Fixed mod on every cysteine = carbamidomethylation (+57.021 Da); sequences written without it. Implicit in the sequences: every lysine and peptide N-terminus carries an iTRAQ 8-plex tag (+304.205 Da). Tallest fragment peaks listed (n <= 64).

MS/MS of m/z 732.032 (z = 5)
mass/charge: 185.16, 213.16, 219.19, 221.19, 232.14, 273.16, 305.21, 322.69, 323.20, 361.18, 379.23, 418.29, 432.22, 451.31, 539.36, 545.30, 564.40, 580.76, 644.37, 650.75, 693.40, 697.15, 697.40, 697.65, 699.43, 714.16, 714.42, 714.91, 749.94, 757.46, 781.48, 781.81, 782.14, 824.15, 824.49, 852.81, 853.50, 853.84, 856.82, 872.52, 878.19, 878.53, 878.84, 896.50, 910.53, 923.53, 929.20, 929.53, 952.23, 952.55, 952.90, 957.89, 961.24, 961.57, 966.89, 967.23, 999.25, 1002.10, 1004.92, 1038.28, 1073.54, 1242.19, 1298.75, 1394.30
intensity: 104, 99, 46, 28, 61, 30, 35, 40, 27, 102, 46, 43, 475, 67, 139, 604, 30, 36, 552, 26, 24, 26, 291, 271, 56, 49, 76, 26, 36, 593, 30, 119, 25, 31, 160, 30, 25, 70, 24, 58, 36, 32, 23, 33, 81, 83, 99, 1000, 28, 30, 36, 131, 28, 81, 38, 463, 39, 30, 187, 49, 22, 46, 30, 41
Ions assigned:
y2 +GR	232.14
y3 +E	361.18
y4 +A	432.22
y5 +L	545.30
y5(2+)	273.16
y6 +V	644.37
y6(2+)	322.69
y7 +I	757.46
y7(2+)	379.23
b1 +I	418.29
b4(2+) +NIK	539.36
b10(3+)	699.43
b12(3+) +VF	781.48
b13(3+) +E	824.49
b14(3+) +S	853.50
b15(3+) +G	872.52
b16(3+) +N	910.53
b17(3+) +G	929.53
b18(3+) +I	967.23
b19(3+) +I	1004.92
int(IV-CO)	185.16
int(IV)	213.16
tag ion	305.21
b14(3+) 13C	853.84
First choice: INIKPQVDKFVFESGNGIIVLAEGR (confident, 99%)
Molecular formula: C146[13C]21H275N42[15N]3O45; Theoretical neutral mass: 3655.1229 Da; Share of listed intensity explained: 69%; Protein: Adenosylhomocysteinase (PHATRDRAFT_18319, B7FT14); Residues: 365-389; Order taken from the database: N2-K4, P5-F10, V11-F12, G24-R25

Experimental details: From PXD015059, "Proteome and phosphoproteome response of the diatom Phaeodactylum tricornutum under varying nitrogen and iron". Derived from Phaeodactylum tricornutum. Sample details: material: cells. Enzyme used for proteolysis: trypsin. Instrument = LTQ Orbitrap Velos.